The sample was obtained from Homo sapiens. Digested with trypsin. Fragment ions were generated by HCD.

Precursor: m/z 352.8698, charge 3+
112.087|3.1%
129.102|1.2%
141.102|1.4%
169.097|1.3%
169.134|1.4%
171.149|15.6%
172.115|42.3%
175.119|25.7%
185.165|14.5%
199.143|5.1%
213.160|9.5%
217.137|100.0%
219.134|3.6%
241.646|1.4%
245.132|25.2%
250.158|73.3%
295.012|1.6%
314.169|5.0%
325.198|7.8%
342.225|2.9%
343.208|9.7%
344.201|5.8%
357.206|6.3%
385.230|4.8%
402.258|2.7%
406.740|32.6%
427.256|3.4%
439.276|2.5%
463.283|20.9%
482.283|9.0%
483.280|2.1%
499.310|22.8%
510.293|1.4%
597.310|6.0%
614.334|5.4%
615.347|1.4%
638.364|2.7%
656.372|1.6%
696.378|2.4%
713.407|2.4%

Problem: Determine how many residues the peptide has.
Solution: The peptide is 9 residues long.

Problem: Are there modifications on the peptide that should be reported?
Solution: No.

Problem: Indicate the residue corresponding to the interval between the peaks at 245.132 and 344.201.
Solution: The spacing of 99.069 matches valine (V), whose residue mass is 99.068.

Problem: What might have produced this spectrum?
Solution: MLVVDPARR
How sure: confident, 99%

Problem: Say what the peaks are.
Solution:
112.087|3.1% R-NH3 immonium
129.102|1.2% ?
141.102|1.4% PA-CO internal
169.097|1.3% PA internal
169.134|1.4% ?
171.149|15.6% VV-CO internal
172.115|42.3% ?
175.119|25.7% y1
185.165|14.5% LV-CO internal
199.143|5.1% VV internal
213.160|9.5% LV internal
217.137|100.0% a2
219.134|3.6% ?
241.646|1.4% y4-NH3²⁺
245.132|25.2% b2
250.158|73.3% y4²⁺
295.012|1.6% ?
314.169|5.0% VVD internal
325.198|7.8% PAR internal
342.225|2.9% ?
343.208|9.7% ?
344.201|5.8% b3
357.206|6.3% y6²⁺
385.230|4.8% y3-NH3
402.258|2.7% y3
406.740|32.6% y7²⁺
427.256|3.4% LVVD internal
439.276|2.5% ?
463.283|20.9% y8²⁺
482.283|9.0% y4-NH3
483.280|2.1% ?
499.310|22.8% y4
510.293|1.4% ?
597.310|6.0% y5-NH3
614.334|5.4% y5
615.347|1.4% ?
638.364|2.7% ?
656.372|1.6% ?
696.378|2.4% y6-NH3
713.407|2.4% y6

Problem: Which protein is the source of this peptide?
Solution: Serine/threonine-protein kinase SIK1 (SIK1, P57059), residues 258 to 266.

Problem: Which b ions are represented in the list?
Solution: b2 and b3.

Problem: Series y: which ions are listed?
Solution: y1, y3, y4, y5, y6, y7 and y8.